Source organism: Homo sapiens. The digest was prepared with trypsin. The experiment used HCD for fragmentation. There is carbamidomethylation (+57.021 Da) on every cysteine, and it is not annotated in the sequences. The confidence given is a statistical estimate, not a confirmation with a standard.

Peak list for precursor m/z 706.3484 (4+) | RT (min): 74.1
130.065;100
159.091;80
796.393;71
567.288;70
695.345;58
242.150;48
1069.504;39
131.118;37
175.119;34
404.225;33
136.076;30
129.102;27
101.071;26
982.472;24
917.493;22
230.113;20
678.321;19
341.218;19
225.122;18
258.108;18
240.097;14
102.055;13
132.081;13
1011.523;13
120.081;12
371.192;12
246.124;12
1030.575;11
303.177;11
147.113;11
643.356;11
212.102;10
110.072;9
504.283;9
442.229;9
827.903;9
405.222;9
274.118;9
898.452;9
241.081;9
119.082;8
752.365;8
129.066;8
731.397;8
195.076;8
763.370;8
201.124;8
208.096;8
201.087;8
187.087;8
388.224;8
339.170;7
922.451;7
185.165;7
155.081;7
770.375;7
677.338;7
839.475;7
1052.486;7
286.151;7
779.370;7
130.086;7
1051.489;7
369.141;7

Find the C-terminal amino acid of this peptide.
R (arginine).

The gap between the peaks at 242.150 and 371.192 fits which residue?
The gap equals 129.042 and corresponds to glutamate (E), which has a residue mass of 129.043.

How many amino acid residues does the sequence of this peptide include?
Peptide length = 23 residues.

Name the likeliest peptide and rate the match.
{"LQEALQRGDKEEQEVSWTQYTQR": 0.99}

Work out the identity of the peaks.
imm Q (101.07); imm E (102.06); imm Y (136.08); imm W (159.09); y1 (175.12); EA internal (201.09); TQ-18 internal (212.10); b2-17 (225.12); TQ internal (230.11); QE-18 internal (240.10); b2 (242.15); SW-28 internal (246.12); QE internal (258.11); SW internal (274.12); y2-17 (286.15); y2 (303.18); y5-18(2+) (339.17); b3 (371.19); y3 (404.23); b4 (442.23); y4 (567.29); y5-18 (677.34); y5-17 (678.32); y5 (695.35); y6-17 (779.37); y6 (796.39); b14(2+) (827.90); b7 (839.48); y7 (982.47); b9 (1011.52); y8-18 (1051.49); y8-17 (1052.49); y8 (1069.50)

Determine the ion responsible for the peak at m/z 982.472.
The peak at m/z 982.472 is the ion y7, which here means the last 7 residues (WTQYTQR), charge 1+.

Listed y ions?
y1, y2, y3, y4, y5, y6, y7 and y8.

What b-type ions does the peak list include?
b2, b3, b4, b7, b9 and b14.

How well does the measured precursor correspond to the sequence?
Since the calculated m/z is 706.3481, the error works out to +0.5 ppm.